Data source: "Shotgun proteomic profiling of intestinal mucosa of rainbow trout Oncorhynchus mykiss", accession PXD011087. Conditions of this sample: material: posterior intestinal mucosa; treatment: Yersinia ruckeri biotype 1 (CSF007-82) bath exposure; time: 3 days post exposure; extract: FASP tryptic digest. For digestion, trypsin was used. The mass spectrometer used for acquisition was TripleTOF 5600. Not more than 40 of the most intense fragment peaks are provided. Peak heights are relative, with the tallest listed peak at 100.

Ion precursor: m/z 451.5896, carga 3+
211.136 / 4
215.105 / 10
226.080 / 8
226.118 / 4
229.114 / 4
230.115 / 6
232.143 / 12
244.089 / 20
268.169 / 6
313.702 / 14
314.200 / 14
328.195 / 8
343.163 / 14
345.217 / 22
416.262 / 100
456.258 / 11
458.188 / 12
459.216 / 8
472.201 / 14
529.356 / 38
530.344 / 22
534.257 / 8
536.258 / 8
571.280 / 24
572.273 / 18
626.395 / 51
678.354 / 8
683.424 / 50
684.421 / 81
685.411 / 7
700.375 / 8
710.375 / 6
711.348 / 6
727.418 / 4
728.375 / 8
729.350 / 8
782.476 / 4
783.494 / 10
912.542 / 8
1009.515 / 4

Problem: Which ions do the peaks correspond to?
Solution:
215.105,b2
232.143,y2
268.169,int. GPL
313.702,y6^2+
328.195,y3-NH3
343.163,int. DIN
416.262,y4
529.356,y5
571.280,b5
626.395,y6
683.424,y7
782.476,y8

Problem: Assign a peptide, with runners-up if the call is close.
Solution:
  VDINEVGPLALGR [99%]

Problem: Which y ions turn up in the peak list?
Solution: y2, y4, y5, y6, y7 and y8.

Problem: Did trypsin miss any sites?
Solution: No.